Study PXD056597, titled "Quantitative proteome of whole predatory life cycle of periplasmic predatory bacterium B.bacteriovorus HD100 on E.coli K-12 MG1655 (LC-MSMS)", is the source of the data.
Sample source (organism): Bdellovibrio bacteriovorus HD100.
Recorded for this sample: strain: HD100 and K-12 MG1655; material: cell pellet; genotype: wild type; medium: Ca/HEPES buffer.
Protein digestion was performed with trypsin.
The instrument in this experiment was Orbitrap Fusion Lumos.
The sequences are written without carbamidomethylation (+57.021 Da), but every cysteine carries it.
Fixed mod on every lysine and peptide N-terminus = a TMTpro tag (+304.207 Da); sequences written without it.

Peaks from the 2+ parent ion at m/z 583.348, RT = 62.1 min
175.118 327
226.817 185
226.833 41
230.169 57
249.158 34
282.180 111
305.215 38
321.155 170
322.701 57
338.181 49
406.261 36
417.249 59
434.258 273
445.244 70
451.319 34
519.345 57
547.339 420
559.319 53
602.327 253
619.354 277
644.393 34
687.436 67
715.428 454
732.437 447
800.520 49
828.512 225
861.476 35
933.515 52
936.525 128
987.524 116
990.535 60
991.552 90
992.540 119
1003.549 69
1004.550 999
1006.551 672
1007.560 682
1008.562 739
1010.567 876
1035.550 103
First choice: EIPALYR
Match confidence: 99%
Runners-up: none found
Modifications: only the fixed ones; Elemental formula: C48[13C]7H89N11[15N]2O14; Monoisotopic mass: 1164.6827 Da; Share of listed intensity explained: 39%; Species: Bdellovibrio bacteriovorus; Neutral mass: 1164.681 Da; Stretches of unproven order: none
Interpreted peaks:
b4+	715.428
y6+	732.437
b2+	547.339
y1+	175.118
y5+	619.354
b1+	434.258
y5-NH3+	602.327
b5+	828.512
y2-NH3+	321.155
int. IPA	282.180
int. PALY	445.244
a4+	687.436
a2+	519.345
y2+	338.181
a5+	800.520
intact tag	305.215
a1+	406.261
b3+	644.393